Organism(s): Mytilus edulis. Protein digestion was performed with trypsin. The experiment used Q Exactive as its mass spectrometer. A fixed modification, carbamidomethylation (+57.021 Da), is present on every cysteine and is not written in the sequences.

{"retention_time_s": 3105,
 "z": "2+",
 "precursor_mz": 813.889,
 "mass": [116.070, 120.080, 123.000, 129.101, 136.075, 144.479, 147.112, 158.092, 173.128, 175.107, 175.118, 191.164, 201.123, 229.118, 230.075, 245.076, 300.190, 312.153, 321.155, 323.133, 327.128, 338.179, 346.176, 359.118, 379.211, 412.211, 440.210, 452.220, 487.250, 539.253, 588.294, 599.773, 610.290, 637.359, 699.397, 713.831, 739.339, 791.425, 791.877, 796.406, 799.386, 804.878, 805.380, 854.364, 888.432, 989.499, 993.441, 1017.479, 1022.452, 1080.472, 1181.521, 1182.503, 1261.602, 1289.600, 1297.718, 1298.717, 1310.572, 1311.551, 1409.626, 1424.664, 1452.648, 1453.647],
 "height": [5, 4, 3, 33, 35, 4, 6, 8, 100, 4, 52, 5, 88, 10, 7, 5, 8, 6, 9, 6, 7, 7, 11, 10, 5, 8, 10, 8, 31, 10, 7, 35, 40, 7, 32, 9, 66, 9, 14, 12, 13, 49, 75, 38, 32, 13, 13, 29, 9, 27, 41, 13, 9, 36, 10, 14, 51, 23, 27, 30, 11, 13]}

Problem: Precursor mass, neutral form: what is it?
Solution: (m/z − 1.00728) × 2 = 1625.763 Da.

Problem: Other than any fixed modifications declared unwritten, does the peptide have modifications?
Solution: No, none to report.

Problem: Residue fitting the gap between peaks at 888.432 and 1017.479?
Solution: The peaks are 129.047 apart, matching glutamate (E) with residue mass 129.043.

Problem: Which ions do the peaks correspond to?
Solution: y1 +R (175.118), y2 +Y (338.179), y3 +N (452.220), y4 +S (539.253), y5 +A (610.290), y6 +E (739.339), y7 +D (854.364), y10^2 +TSR (599.773), y12^2 +VE (713.831), b2 +SI (201.123), b3 +V (300.190), b8 (888.432), b9 +E (1017.479), b12 +ASN (1289.600), b13 +Y (1452.648), y1-NH3 (158.092), y2-NH3 (321.155), y8-NH3 (993.441), y9-NH3 (1080.472), y10-NH3 (1181.521), y11-NH3 (1310.572), y12-NH3 (1409.626), a2 (173.128), a12 (1261.602), a13 (1424.664), precursor-H2O^2 (804.878), precursor-NH3^2 (805.380), int VE (229.118), int DE (245.076), imm Y (136.075), b13 M+1 (1453.647)

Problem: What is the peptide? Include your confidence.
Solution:
  SIVETSRDEASNYR | 99%

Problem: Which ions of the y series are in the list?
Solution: y1, y2, y3, y4, y5, y6, y7, y10 and y12.

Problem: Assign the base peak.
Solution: You are looking at a2 at m/z 173.128, which corresponds to the first 2 residues (SI), charge 1+, minus CO.

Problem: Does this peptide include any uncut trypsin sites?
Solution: Yes, 1: after R7.